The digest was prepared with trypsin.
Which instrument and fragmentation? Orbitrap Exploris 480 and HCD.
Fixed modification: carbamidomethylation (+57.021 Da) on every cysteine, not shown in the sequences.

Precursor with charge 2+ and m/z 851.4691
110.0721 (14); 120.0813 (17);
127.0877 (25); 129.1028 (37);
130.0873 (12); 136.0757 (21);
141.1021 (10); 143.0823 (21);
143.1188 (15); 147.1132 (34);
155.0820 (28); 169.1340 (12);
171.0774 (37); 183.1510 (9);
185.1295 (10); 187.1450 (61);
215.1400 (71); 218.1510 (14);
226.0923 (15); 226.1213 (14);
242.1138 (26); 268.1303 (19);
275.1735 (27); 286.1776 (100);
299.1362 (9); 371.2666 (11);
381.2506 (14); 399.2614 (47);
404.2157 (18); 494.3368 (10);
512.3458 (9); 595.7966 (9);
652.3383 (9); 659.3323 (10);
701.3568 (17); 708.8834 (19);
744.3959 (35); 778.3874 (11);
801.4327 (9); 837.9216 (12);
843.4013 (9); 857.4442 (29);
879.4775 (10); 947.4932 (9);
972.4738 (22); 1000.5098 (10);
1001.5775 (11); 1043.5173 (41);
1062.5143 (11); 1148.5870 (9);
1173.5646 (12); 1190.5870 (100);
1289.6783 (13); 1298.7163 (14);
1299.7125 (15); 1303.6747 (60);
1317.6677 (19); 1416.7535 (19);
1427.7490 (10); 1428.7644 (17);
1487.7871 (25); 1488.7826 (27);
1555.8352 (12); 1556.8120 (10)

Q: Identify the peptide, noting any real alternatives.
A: {"TLALLFADRPAEEGAK": 0.99}

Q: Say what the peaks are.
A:
y11 1190.59
b3 286.18
b2 215.14
a2 187.15
y12 1303.67
b4 399.26
y10 1043.52
y1-H2O 129.10
y14^2 744.40
y1 147.11
y8 857.44
y3 275.17
y14+i 1488.78
y14 1487.79
y9 972.47
y13 1416.75
y13^2 708.88
y4 404.22
F immonium 120.08
b13+i 1428.76
y7 701.36
b12+i 1299.71
b12 1298.72
b4-H2O 381.25
y2 218.15
y1-NH3 130.09
y11-NH3 1173.56
a4 371.27
b9 1001.58
b13 1427.75
int. LA 185.13
b5-H2O 494.34
y11^2 595.80
y12^2 652.34
b5 512.35

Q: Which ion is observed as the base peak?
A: The peak at m/z 1190.5870 is the ion y11, which here means the last 11 residues (FADRPAEEGAK), charge 1+.